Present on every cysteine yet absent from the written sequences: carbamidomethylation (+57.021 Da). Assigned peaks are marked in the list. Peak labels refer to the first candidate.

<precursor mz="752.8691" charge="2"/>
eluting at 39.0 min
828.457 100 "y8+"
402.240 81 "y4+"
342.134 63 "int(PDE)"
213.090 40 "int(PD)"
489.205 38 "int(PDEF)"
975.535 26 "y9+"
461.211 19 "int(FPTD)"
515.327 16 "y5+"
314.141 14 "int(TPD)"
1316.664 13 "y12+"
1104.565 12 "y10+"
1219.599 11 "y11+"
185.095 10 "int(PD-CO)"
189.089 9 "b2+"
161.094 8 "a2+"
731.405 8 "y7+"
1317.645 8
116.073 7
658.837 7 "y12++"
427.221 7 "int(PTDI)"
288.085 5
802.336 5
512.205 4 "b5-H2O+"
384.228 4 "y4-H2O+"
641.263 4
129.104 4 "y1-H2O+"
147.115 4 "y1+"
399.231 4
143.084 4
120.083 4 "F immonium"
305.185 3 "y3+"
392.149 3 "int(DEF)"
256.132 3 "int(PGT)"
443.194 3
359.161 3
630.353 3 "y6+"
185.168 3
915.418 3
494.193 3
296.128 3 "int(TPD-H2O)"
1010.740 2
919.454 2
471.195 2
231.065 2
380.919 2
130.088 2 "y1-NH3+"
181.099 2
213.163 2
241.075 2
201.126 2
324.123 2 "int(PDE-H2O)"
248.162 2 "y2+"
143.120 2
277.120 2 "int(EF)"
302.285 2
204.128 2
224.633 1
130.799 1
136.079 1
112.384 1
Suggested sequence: STPDEFPTDIPGTK
Conf.: high, 99%
Alternative assignments: nothing close
Mods: none
Chemical formula: C66H101N15O25
Error: +9.5 ppm
Share of listed intensity explained: 87%
Source protein: Eukaryotic translation initiation factor 2 subunit 3 (EIF2S3, P41091)
Order taken from the database: S1-T2

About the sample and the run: The biological material was derived from Homo sapiens. MS2 fragmentation method: HCD.